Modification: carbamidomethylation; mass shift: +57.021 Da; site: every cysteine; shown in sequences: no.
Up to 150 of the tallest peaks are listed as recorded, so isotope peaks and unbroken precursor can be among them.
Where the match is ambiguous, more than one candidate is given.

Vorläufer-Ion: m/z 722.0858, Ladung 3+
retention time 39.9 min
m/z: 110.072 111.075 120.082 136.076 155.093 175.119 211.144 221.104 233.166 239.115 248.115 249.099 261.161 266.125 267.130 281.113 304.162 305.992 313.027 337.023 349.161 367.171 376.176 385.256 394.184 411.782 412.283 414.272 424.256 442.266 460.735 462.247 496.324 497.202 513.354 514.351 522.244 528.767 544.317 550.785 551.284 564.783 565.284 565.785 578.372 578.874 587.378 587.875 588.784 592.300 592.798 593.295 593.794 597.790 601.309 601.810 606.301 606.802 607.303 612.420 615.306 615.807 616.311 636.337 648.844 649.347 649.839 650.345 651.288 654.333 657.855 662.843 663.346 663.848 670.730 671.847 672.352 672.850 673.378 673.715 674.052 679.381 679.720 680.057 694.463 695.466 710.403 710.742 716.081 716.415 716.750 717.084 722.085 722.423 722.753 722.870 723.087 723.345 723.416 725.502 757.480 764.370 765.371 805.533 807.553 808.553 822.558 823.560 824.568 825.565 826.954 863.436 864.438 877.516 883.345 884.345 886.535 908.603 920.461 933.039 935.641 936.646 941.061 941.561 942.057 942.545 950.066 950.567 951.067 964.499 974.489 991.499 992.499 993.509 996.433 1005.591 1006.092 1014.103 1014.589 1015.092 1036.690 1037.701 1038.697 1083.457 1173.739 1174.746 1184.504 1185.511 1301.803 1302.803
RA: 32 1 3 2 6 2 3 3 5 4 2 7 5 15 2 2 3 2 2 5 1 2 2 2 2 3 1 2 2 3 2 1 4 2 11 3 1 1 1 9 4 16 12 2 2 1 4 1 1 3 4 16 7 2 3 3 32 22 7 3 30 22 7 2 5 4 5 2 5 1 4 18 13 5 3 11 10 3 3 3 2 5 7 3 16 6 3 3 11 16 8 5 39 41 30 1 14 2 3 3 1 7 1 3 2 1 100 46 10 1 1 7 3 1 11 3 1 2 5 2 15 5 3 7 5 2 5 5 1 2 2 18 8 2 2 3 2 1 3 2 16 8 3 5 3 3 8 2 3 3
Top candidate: HQQQELVGAHTIPLVPLRK (confident)
Modifications: none
From protein: Protein FAM43A (FAM43A, Q8N2R8)
Protein positions: 210-228
Organism: Homo sapiens
Precursor neutral mass: 2163.236 Da
Residues whose order the peaks leave open: P16-K19
Peak labels: 513.354 y4 | 612.420 y5 | 725.502 y6 | 822.558 y7 | 411.782 y7^2 | 935.641 y8 | 1036.690 y9 | 1173.739 y10 | 587.378 y10^2 | 1301.803 y12 | 757.480 y14^2 | 950.066 y17^2 | 1014.103 y18^2 | 266.125 b2 | 394.184 b3 | 522.244 b4 | 651.288 b5 | 764.370 b6 | 863.436 b7 | 920.461 b8 | 460.735 b8^2 | 991.499 b9 | 564.783 b10^2 | 615.306 b11^2 | 671.847 b12^2 | 496.324 y4-NH3 | 805.533 y7-NH3 | 578.372 y10-H2O^2 | 877.516 y16-NH3^2 | 941.061 y17-H2O^2 | 941.561 y17-NH3^2 | 1005.591 y18-NH3^2 | 248.115 b2-H2O | 249.099 b2-NH3 | 376.176 b3-H2O | 606.301 b11-H2O^2 | 662.843 b12-H2O^2 | 716.081 precursor-H2O^3 | 722.085 precursor^3 | 211.144 internal IP | 221.104 internal HT-H2O | 239.115 internal HT | 367.171 internal GAHT | 110.072 imm. H | 111.075 imm. H 13C | 267.130 b2 13C | 412.283 y7^2 13C | 565.284 b10^2 13C | 565.785 b10^2 13C2 | 578.874 y10-H2O^2 13C | 587.875 y10^2 13C | 606.802 b11-H2O^2 13C | 607.303 b11-H2O^2 13C2 | 615.807 b11^2 13C | 616.311 b11^2 13C2 | 663.346 b12-H2O^2 13C | 663.848 b12-H2O^2 13C2 | 672.352 b12^2 13C | 672.850 b12^2 13C2 | 716.415 precursor-H2O^3 13C | 716.750 precursor-H2O^3 13C2 | 717.084 precursor-H2O^3 13C3 | 722.423 precursor^3 13C | 722.753 precursor^3 13C2 | 723.087 precursor^3 13C3 | 765.371 b6 13C | 823.560 y7 13C | 824.568 y7 13C2 | 825.565 y7 13C3 | 864.438 b7 13C | 936.646 y8 13C | 942.057 y17-NH3^2 13C | 950.567 y17^2 13C | 951.067 y17^2 13C2 | 992.499 b9 13C | 993.509 b9 13C2 | 1006.092 y18-NH3^2 13C | 1037.701 y9 13C | 1038.697 y9 13C2 | 1174.746 y10 13C | 1302.803 y12 13C

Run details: Biological source: Homo sapiens. For digestion, trypsin was used. Spectra were acquired by HCD fragmentation.